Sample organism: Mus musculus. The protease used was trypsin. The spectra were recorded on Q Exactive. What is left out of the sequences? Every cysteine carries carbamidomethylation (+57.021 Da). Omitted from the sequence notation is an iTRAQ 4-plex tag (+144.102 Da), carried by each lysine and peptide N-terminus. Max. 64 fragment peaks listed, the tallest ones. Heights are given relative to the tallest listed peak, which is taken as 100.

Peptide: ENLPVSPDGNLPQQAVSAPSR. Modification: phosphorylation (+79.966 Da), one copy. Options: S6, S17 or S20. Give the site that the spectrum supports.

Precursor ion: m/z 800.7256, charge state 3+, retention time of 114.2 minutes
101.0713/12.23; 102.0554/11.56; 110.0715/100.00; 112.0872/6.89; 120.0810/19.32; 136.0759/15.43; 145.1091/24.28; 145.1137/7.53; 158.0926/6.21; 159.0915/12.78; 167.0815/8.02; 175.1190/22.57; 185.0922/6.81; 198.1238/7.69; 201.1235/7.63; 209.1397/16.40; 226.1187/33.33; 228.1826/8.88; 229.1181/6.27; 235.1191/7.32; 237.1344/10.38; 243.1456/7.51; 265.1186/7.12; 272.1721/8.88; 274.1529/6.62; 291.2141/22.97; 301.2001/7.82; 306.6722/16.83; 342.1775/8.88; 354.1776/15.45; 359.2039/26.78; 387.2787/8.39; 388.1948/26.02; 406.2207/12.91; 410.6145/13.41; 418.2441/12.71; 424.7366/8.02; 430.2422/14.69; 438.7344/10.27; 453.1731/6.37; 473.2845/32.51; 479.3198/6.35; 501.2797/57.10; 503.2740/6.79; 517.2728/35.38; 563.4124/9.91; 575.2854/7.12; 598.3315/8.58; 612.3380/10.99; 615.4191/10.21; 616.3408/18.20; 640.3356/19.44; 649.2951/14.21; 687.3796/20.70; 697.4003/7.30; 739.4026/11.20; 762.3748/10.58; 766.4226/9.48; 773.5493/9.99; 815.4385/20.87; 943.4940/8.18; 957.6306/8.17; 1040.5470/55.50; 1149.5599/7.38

Modified at S6: ENLPVS[Phospho]PDGNLPQQAVSAPSR. The fragment evidence, y5 at 517.2728, y8 at 815.4385 and y10 at 1040.5470, agrees with S6 but not with S17. When tested against y3 at 359.2039, y5 at 517.2728 and y10 at 1040.5470, the placement at S6 holds and the placement at S20 does not.

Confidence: 0.99
Ions assigned: 175.1190 -> y1, 359.2039 -> y3, 430.2422 -> y4, 517.2728 -> y5, 616.3408 -> y6, 687.3796 -> y7, 815.4385 -> y8, 943.4940 -> y9, 1040.5470 -> y10, 274.1529 -> b1, 388.1948 -> b2, 501.2797 -> b3, 598.3315 -> b4, 697.4003 -> b5, 158.0926 -> y1-NH3, 342.1775 -> y3-NH3, 766.4226 -> b6-H3PO4, 1149.5599 -> b10-H3PO4, 473.2845 -> a3, 354.1776 -> int PQQ, 101.0713 -> immonium Q, 102.0554 -> immonium E, 112.0872 -> immonium R-NH3, 145.1091 -> whole tag